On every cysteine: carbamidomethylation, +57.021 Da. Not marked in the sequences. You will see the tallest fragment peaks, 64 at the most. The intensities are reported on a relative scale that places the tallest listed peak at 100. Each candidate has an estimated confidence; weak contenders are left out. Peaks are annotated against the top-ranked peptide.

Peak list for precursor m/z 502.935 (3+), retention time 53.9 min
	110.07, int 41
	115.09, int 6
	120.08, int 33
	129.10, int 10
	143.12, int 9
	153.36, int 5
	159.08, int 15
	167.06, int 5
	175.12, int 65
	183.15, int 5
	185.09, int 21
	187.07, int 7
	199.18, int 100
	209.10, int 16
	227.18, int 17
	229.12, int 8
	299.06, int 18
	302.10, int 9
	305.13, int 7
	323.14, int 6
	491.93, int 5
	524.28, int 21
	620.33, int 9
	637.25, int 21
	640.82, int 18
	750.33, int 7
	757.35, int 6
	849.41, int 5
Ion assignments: [(120.08, "Imm-F"), (159.08, "int DA-CO"), (175.12, "y1"), (187.07, "int DA"), (199.18, "a2"), (227.18, "b2"), (229.12, "int LD"), (302.10, "int DAD"), (524.28, "y4"), (640.82, "y11²⁺"), (849.41, "y7-NH3")]
Shortlist:
1) ILDADLARDTTFR (prob. 90%)
Bonds covered: 3 of 12; Precursor neutral mass: 1505.783 Da; Residues the ladder does not order: D3-D9, T10-F12

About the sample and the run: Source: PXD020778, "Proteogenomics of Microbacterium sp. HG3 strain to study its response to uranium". This one is from Microbacterium sp. Recorded for this sample: strain: HG3. The sample was digested using trypsin. Instrument | Q Exactive HF.